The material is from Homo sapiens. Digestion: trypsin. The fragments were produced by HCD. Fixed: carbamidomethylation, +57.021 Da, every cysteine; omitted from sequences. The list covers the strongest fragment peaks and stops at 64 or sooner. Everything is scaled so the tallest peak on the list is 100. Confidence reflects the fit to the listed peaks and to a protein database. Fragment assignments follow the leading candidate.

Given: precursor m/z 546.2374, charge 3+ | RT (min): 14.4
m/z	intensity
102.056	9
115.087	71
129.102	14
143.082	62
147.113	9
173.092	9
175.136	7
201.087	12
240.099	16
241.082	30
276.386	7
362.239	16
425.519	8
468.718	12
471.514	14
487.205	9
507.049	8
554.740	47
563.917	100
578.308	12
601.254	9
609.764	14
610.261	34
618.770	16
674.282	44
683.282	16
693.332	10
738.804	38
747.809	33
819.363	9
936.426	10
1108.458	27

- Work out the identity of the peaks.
  102.06: E immonium; 115.09: a2; 129.10: y1-H2O; 143.08: b2; 147.11: y1; 173.09: internal-AE-CO; 201.09: internal-AE; 362.24: y3; 468.72: y8²⁺; 554.74: y10²⁺; 578.31: y5; 609.76: y11-H2O²⁺; 610.26: y11-NH3²⁺; 618.77: y11²⁺; 674.28: y12-H2O²⁺; 683.28: y12²⁺; 693.33: y6; 738.80: y13-H2O²⁺; 747.81: y13²⁺; 936.43: y8; 1108.46: y10

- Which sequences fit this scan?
  AAEEQGDDQDSEKSK
Confidence in the match: 0.99